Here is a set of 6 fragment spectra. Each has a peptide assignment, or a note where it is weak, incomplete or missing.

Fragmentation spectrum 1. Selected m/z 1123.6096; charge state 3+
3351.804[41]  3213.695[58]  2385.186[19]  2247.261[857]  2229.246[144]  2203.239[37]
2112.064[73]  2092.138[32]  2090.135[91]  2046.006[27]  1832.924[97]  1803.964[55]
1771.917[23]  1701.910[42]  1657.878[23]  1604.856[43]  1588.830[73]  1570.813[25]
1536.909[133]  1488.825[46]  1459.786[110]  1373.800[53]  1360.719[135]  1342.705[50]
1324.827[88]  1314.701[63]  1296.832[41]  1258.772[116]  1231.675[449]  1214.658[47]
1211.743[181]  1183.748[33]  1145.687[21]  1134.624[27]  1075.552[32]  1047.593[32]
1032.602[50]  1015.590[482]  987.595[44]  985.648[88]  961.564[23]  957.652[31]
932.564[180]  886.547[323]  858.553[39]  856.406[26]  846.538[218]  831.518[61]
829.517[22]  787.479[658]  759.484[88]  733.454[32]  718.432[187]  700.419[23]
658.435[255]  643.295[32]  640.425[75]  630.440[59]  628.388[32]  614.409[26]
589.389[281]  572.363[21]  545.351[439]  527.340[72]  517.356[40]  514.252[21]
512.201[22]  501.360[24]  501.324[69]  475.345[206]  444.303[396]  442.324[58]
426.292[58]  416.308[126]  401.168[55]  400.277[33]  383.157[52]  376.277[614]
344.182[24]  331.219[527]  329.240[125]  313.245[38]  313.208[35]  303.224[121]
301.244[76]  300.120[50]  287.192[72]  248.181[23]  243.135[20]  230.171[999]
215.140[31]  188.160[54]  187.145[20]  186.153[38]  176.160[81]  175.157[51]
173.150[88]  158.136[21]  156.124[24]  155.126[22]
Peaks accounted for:
| m/z | ion |
|---|---|
| 376.28 | y1 |
| 733.45 | y4 |
| 846.54 | y5 |
| 961.56 | y6 |
| 1032.60 | y7 |
| 1145.69 | y8 |
| 1258.77 | y9 |
| 1373.80 | y10 |
| 1488.83 | y11 |
| 1832.92 | y15 |
| 329.24 | b1 |
| 442.32 | b2 |
| 628.39 | b4 |
| 985.65 | b5 |
| 1211.74 | b7 |
| 1324.83 | b8 |
| 1536.91 | b10 |
| 829.52 | y5-NH3 |
| 301.24 | a1 |
| 957.65 | a5 |
| 1183.75 | a7 |
| 1296.83 | a8 |
| 230.17 | intact tag |
Ranked matches:
1. (tmt)-VLGEK(tmt)PELPDGGDDDDIIADISNRK(tmt) 0.99

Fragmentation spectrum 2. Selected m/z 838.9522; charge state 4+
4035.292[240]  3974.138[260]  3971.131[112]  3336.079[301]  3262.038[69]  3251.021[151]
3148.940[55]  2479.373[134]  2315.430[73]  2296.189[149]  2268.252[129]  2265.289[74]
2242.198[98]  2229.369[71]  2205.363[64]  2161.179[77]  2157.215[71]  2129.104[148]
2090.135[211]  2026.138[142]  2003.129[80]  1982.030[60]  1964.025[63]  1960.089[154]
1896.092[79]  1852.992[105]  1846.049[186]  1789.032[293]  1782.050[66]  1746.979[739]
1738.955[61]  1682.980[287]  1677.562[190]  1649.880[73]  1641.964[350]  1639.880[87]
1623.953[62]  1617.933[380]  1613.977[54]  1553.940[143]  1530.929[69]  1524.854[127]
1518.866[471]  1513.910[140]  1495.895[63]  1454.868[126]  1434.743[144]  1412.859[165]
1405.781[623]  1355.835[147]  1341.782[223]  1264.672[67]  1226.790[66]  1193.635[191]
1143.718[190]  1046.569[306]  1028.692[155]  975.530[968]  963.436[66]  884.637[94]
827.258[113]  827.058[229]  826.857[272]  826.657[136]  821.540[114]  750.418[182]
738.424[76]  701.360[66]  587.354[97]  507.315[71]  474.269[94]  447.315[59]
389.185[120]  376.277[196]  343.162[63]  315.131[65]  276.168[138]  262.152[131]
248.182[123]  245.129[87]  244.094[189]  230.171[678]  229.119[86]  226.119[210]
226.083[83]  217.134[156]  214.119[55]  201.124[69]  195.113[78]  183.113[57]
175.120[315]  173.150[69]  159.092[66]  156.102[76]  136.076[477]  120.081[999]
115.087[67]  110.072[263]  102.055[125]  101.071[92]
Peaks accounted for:
| m/z | ion |
|---|---|
| 175.12 | y1 |
| 474.27 | y4 |
| 587.35 | y5 |
| 750.42 | y6 |
| 975.53 | y8 |
| 1046.57 | y9 |
| 1193.64 | y10 |
| 1264.67 | y11 |
| 1028.69 | b6 |
| 1143.72 | b7 |
| 1405.78 | b9 |
| 1518.87 | b10 |
| 1617.93 | b11 |
| 1746.98 | b12 |
| 1846.05 | b13 |
| 1960.09 | b14 |
| 1341.78 | b9-CH4SO |
| 1454.87 | b10-CH4SO |
| 1553.94 | b11-CH4SO |
| 1682.98 | b12-CH4SO |
| 1782.05 | b13-CH4SO |
| 1896.09 | b14-CH4SO |
| 315.13 | internal NEA |
| 343.16 | internal EVN |
| 389.19 | internal PQY |
| 101.07 | immonium Q |
| 102.06 | immonium E |
| 120.08 | immonium F |
| 136.08 | immonium Y |
| 230.17 | intact tag |
Ranked matches:
1. (tmt)-AGLSLK(tmt)DM(ox)DLVEVNEAFAPQYLAVER 0.99

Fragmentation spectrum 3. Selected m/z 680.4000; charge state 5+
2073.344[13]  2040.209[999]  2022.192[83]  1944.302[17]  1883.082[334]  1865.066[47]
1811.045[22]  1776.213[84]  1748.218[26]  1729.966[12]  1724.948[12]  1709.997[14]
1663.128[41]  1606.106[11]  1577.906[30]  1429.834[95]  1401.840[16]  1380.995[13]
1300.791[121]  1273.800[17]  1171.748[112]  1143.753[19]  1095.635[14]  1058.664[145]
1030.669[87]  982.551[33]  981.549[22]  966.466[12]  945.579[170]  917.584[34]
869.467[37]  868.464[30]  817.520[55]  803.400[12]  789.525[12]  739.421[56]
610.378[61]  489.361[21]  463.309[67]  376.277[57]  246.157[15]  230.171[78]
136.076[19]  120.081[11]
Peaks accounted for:
| m/z | ion |
|---|---|
| 376.28 | y1 |
| 489.36 | y2 |
| 1381.00 | b6 |
| 1606.11 | b8 |
| 1663.13 | b9 |
| 1776.21 | b10 |
| 1944.30 | b12 |
| 2073.34 | b13 |
| 1748.22 | a10 |
| 230.17 | intact tag |
Ranked matches:
1. (tmt)-IK(tmt)PLK(tmt)LPQGLPAEENMSNTC(cam)LK(tmt) 0.90

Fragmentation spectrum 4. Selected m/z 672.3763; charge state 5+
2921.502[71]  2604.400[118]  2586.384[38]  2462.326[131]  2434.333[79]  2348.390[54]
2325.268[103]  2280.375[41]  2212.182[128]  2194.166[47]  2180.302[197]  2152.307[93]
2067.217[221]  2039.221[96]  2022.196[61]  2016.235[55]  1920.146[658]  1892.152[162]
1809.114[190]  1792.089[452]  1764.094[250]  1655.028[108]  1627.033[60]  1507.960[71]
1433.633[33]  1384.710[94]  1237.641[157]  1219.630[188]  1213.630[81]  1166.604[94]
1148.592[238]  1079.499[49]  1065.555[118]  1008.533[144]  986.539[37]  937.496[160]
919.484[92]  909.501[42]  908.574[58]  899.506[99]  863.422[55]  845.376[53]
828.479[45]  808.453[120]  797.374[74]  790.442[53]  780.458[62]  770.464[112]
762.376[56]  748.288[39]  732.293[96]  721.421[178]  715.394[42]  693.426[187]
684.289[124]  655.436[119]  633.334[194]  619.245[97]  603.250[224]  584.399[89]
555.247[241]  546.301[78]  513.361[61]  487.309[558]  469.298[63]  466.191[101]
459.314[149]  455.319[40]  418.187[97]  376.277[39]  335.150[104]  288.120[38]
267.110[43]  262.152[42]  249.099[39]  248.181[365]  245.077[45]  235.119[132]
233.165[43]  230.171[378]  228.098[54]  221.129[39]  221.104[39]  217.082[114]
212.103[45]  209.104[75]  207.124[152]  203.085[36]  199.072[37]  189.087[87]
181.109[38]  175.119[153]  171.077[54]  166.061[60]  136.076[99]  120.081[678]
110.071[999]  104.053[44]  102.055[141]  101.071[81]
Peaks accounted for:
| m/z | ion |
|---|---|
| 175.12 | y1 |
| 262.15 | y2 |
| 546.30 | y5 |
| 633.33 | y6 |
| 762.38 | y7 |
| 863.42 | y8 |
| 1079.50 | y10 |
| 908.57 | b4 |
| 1507.96 | b7 |
| 1655.03 | b8 |
| 1792.09 | b9 |
| 1920.15 | b10 |
| 2067.22 | b11 |
| 2180.30 | b12 |
| 2348.39 | b14-H2O |
| 1627.03 | a8 |
| 1764.09 | a9 |
| 1892.15 | a10 |
| 2039.22 | a11 |
| 2152.31 | a12 |
| 101.07 | immonium Q |
| 102.06 | immonium E |
| 110.07 | immonium H |
| 120.08 | immonium F |
| 230.17 | intact tag |
Ranked matches:
1. (tmt)-K(tmt)SPHLEK(tmt)FHQFLVSETESGNISR 0.99

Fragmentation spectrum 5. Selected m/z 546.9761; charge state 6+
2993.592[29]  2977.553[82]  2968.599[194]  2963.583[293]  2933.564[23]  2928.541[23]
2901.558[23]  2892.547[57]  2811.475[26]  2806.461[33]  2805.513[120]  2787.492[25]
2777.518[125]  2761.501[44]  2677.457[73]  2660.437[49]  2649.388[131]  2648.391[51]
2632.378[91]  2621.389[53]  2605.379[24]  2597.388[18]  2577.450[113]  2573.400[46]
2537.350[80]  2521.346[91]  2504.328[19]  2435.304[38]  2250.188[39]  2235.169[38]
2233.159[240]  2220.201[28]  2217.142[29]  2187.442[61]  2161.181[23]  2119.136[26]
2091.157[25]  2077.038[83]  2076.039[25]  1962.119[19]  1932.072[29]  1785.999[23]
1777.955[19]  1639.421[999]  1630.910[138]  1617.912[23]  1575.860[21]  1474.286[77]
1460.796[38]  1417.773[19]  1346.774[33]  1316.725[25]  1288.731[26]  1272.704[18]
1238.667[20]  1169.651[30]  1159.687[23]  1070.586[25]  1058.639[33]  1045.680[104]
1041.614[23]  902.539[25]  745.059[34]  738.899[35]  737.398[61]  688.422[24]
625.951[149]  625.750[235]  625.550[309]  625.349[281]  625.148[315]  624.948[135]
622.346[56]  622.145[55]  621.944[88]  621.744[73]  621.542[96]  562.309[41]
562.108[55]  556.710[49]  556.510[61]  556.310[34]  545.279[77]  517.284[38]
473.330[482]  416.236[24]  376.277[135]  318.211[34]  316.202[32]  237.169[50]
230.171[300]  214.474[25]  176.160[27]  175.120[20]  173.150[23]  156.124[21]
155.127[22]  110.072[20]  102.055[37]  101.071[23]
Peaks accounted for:
| m/z | ion |
|---|---|
| 376.28 | y1 |
| 473.33 | y2 |
| 237.17 | y2++ |
| 556.31 | y7++ |
| 1777.96 | y12 |
| 1962.12 | y14 |
| 2091.16 | y15 |
| 2901.56 | b23 |
| 2761.50 | y21-NH3 |
| 2787.49 | b22-NH3 |
| 102.06 | immonium E |
| 230.17 | intact tag |
Ranked matches:
1. (tmt)-VGLFNAELLEALLNYYILNTFYPK(tmt) 0.45

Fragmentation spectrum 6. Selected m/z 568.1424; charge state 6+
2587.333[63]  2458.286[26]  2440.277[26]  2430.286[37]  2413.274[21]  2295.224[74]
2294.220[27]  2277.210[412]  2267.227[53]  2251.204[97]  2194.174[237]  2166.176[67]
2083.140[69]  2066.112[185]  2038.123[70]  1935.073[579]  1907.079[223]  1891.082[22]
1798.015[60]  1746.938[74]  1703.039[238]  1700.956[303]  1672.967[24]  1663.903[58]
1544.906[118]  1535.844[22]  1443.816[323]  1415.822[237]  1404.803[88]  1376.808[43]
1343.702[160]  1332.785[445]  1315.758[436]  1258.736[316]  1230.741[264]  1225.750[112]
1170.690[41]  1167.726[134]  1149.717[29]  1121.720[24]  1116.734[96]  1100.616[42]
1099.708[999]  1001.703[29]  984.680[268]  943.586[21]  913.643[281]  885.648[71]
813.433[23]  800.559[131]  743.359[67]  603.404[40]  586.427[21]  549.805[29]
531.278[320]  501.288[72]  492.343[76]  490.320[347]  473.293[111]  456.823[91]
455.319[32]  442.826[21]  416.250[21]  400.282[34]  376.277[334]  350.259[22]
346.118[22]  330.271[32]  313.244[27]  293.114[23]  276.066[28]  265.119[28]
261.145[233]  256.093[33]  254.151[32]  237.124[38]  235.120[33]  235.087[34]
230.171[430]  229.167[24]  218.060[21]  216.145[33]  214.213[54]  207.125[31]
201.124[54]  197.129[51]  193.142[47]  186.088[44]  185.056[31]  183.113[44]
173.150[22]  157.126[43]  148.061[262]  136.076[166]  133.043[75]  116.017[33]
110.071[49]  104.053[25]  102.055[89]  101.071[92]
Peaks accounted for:
| m/z | ion |
|---|---|
| 376.28 | y1 |
| 490.32 | y2 |
| 603.40 | y3 |
| 416.25 | b1 |
| 531.28 | b2 |
| 743.36 | b4 |
| 1100.62 | b5 |
| 1343.70 | b8 |
| 1700.96 | b9 |
| 1798.02 | b10 |
| 1935.07 | b11 |
| 2066.11 | b12 |
| 2194.17 | b13 |
| 2295.22 | b14 |
| 2458.29 | b15 |
| 2587.33 | b16 |
| 473.29 | y2-NH3 |
| 2277.21 | b14-H2O |
| 2440.28 | b15-H2O |
| 1672.97 | a9 |
| 1907.08 | a11 |
| 2038.12 | a12 |
| 2166.18 | a13 |
| 2267.23 | a14 |
| 2430.29 | a15 |
| 813.43 | internal PDK(tmt)AGD |
| 101.07 | immonium Q |
| 102.06 | immonium E |
| 104.05 | immonium M |
| 110.07 | immonium H |
| 136.08 | immonium Y |
| 230.17 | intact tag |
Ranked matches:
1. (tmt)-WDPDK(tmt)AGDK(tmt)PHMQTYEVDLNK(tmt) 0.99

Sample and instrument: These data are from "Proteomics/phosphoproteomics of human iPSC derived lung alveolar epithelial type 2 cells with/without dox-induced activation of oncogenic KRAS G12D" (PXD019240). The origin of the sample is Homo sapiens. Proteins were proteolysed with trypsin. The mass spectrometer used for acquisition was Q Exactive HF-X. Fragment m/z values are singly charged equivalents where a charge could be assigned, and as recorded otherwise.